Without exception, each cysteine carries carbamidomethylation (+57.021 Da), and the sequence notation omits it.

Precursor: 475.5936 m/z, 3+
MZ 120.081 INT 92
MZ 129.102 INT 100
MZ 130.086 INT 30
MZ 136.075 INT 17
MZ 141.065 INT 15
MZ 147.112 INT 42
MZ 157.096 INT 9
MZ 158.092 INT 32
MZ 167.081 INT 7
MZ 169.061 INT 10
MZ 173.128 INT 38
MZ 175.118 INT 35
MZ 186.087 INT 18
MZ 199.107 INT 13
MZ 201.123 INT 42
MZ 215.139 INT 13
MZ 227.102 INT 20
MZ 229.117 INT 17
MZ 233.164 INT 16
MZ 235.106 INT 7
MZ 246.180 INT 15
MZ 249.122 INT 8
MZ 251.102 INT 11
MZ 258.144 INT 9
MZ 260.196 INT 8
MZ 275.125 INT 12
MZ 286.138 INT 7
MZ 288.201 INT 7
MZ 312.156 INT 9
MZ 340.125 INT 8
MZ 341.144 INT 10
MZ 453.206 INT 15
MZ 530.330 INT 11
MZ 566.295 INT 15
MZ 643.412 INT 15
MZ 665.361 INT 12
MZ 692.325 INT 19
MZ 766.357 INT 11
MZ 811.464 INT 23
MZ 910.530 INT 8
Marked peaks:
* 147.112 = y1 +K
* 246.180 = y2 +V
* 811.464 = y7
* 910.530 = y8 +V
* 186.087 = b2 +NA
* 129.102 = y1-H2O
* 130.086 = y1-NH3
* 169.061 = b2-NH3
* 158.092 = a2
* 340.125 = internal N[Deamidated]SH
* 453.206 = internal N[Deamidated]SHL
Call: NADLTVN[Deamidated]SHLIVK
Certainty: very likely, 85%
Next best: anything else (long shot, 15%)
Modifications: deamidation on N7 | Molecular formula: C62H105N17O21 | Monoisotopic mass: 1423.7671 Da | Mass error: -5.7 ppm | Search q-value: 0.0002 | Protein: Protein SON (Son, Q9QX47) | Residues: 1560-1572 | Taxon: Mus musculus | Residues the ladder does not order: N1-A2, D3-T5, N7-I11

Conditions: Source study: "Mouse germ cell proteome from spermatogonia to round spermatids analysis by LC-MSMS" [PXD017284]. The sample was obtained from Mus musculus. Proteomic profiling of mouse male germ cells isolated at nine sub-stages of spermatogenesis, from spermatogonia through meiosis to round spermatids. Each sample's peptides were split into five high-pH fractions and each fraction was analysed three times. Conditions of this sample: material: male germ cells; fraction: fraction 1. Peptides were generated by digestion with trypsin. For these measurements the instrument was Q Exactive HF and fragmentation was done by HCD.